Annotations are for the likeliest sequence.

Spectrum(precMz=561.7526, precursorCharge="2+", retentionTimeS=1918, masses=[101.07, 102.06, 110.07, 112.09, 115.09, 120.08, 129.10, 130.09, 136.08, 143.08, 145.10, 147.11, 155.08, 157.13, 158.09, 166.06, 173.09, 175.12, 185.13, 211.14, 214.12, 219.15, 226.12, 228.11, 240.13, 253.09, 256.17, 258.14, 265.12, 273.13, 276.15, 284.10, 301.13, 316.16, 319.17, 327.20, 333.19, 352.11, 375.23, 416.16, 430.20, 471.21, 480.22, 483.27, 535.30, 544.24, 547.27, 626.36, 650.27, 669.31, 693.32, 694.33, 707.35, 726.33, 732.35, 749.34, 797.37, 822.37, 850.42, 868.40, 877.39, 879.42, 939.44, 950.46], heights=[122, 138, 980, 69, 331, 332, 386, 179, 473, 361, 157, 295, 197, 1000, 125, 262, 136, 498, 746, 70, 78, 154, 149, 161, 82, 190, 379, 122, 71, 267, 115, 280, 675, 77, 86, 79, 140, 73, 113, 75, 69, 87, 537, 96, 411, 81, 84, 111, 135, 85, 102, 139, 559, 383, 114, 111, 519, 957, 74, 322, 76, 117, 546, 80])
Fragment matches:
* 175.12 = y1 +R
* 535.30 = y4 +FNV
* 707.35 = y6 +GD
* 822.37 = y7 +D
* 480.22 = y8^2+ +H
* 301.13 = b2 +YH
* 416.16 = b3 +D
* 158.09 = y1-NH3
* 471.21 = y8-H2O^2+
* 273.13 = a2
* 110.07 = Imm-H
* 112.09 = Imm-R-NH3
* 120.08 = Imm-F
* 136.08 = Imm-Y
Sequences that fit:
1. YHDGDFNVR - 99%
Mods: none
Elemental formula: C49H67N15O16
Calculated monoisotopic mass: 1121.4890 Da
Mass error: +1.4 ppm
Explained intensity: 38%
Bond coverage: 5 of 8
Protein match: Transmembrane protein 184A (TMEM184A, Q6ZMB5)
Location: 209-217
Protein's organism: Homo sapiens
Measured neutral mass: 1121.491 Da
Residues whose order the peaks leave open: G4-D5, F6-V8

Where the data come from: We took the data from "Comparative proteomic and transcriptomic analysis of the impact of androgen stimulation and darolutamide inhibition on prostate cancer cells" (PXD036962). Sample origin: Homo sapiens. Sample details: strain: VCaP; material: prostate cancer cell line. Proteins were proteolysed with trypsin. Spectra were acquired by HCD fragmentation; the instrument was Q Exactive Plus.